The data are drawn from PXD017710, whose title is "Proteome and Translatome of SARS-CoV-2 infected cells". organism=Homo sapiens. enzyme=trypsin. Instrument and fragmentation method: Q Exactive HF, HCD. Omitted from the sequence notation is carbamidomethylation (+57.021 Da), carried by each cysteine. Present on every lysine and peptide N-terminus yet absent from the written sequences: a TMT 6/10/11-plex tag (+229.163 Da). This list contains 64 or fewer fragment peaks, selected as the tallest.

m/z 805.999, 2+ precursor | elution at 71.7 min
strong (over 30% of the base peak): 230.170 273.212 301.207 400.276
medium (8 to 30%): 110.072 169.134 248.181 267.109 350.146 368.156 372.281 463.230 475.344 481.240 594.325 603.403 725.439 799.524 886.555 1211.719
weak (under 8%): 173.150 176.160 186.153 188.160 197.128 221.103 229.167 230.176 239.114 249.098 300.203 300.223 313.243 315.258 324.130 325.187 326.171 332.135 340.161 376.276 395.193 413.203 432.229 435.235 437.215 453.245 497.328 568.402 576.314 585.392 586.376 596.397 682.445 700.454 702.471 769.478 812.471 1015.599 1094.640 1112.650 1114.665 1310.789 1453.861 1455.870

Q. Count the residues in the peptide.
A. It has 11 residues.

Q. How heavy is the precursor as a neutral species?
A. Mass (neutral) 1609.983 Da, computed as (m/z − 1.00728) × 2.

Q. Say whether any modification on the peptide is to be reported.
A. No, there is none to report.

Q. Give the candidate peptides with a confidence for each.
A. AVPVESPVQKV
Probability: 99%

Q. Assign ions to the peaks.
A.
y2 475.344
y3 603.403
y4 702.471
y5 799.524
y6 886.555
y7 1015.599
y8 1114.665
y9 1211.719
y10 1310.789
b1 301.207
b2 400.276
b3 497.328
b4 596.397
b5 725.439
b6 812.471
y3-H2O 585.392
y3-NH3 586.376
a1 273.212
a2 372.281
a4 568.402
int(VP-CO) 169.134
int(VP) 197.128
int(PVQ) 325.187
int(PVE) 326.171
int(PVES) 413.203
int(PVQK) 682.445
tag ion 230.170